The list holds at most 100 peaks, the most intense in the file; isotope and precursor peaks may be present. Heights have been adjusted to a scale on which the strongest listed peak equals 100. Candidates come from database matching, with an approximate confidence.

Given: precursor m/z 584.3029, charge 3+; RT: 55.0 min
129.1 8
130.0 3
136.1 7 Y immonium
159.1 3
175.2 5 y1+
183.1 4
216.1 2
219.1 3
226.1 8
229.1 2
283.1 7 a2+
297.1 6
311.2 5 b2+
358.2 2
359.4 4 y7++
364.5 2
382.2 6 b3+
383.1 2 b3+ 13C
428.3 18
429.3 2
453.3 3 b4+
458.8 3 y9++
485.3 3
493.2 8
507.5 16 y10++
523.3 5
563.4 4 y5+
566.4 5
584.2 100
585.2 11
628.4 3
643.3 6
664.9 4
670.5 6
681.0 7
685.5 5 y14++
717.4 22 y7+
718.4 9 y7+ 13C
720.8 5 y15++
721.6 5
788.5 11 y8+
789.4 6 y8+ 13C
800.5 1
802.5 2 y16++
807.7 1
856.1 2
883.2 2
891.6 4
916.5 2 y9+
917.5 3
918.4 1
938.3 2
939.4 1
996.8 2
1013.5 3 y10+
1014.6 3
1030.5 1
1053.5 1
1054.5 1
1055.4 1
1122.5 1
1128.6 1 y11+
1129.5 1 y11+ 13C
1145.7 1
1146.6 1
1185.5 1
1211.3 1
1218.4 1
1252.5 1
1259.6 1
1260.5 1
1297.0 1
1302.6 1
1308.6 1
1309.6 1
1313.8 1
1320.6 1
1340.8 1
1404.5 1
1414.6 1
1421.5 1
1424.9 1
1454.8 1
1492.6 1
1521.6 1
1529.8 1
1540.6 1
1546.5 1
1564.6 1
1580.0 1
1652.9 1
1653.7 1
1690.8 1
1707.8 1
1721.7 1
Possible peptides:
1. M[+15.9949]YAALGDPKAPGLGAFR: near certain, 99%
Mods: oxidation on M1
Elemental formula: C79H123N21O22S
Calculated monoisotopic mass: 1749.8872 Da
Precursor mass error: -0.2 ppm
Matched intensity: 33%
Cleavages seen: 11 of 16
From protein: DNA-dependent protein kinase catalytic subunit (PRKDC, P78527)
Position in protein: 3613-3629

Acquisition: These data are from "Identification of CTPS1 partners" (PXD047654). The sample was obtained from Homo sapiens. The study asks which proteins associate with the CTP synthetase CTPS1. GFP-tagged CTPS1 or GFP alone was stably expressed in CTPS1-knockout HEK293T cells and pulled down with anti-GFP beads for interactor identification by LC-MS/MS, with four independent samples per bait. The sample: strain: HEK293T; material: cells; extract: GFP-Trap immunoprecipitate, on-bead tryptic digest. Digestion protease: trypsin. The instrument in this experiment was Orbitrap Fusion; ions were fragmented by HCD. Fragment tolerance: 0.5 m/z.